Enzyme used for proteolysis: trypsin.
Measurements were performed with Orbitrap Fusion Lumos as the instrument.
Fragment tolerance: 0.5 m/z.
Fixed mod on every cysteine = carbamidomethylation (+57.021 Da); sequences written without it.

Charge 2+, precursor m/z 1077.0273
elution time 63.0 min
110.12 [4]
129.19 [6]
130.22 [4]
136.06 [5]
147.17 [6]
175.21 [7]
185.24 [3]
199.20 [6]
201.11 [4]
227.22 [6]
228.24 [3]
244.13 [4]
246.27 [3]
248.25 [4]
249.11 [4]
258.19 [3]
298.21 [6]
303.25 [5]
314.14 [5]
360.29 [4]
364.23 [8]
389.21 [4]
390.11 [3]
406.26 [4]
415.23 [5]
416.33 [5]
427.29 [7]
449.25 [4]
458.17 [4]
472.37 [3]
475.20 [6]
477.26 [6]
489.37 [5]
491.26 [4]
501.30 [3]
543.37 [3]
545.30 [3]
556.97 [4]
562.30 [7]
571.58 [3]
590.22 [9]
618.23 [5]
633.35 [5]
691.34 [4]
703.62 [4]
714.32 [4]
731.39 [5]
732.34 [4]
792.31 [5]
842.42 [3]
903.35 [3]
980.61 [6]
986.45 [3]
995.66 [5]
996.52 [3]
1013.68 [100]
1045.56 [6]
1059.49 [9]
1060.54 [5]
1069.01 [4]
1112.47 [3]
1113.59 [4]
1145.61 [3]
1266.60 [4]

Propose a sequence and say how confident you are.
IIAEYINANGNGMTTDQVTK, probability 99%

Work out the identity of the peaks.
147.17 -> y1 +K | 248.25 -> y2 +T | 475.20 -> y4 +QV | 691.34 -> y6 +TD | 792.31 -> y7 +T | 980.61 -> y9 +GM | 227.22 -> b2 +II | 298.21 -> b3 +A | 427.29 -> b4 +E | 1059.49 -> b10 | 129.19 -> y1-H2O | 458.17 -> y4-NH3 | 199.20 -> a2 | 562.30 -> a5 | 1145.61 -> a11 | 590.22 -> y5 or b5 | 136.06 -> Y immonium | 1060.54 -> b10 isotope

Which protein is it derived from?
Putative virion structural protein 8 (SPN3US_0081, G5DEH4), residues 674 to 693.

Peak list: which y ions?
y1, y2, y4, y6, y7 and y9.

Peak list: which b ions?
b2, b3, b4 and b10.